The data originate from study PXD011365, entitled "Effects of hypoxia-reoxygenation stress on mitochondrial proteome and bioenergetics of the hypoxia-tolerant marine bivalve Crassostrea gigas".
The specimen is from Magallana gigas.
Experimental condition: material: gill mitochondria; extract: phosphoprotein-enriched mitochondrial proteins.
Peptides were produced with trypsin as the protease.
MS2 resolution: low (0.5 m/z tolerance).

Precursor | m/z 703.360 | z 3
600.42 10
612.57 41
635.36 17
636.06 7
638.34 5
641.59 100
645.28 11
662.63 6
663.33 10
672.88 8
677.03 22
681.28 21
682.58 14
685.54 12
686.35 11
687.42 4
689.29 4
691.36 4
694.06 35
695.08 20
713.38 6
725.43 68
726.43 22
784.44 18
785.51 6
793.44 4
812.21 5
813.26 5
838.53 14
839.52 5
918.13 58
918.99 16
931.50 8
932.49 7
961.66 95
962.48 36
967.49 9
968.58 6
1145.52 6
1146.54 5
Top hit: SVSPDEAFPHWAAPIAASVR (prob. 90%)
Mods: none
Theoretical neutral mass: 2107.0487 Da
Share of listed intensity explained: 46%
Backbone bonds with an ion: 7 of 19
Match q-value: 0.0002
Observed mass: 2107.058 Da
Order not shown by the fragments: S1-V2, P4-D5, E6-F8, P9-A12, P14-V19
Ion assignments:
612.57 y17^3
638.34 y12^2
641.59 y18^3
689.29 b13-H2O^2
713.38 y7
784.44 y8
785.51 y8 iso1
812.21 y15^2
918.13 y17^2 or b18^2
961.66 y18^2
967.49 b19^2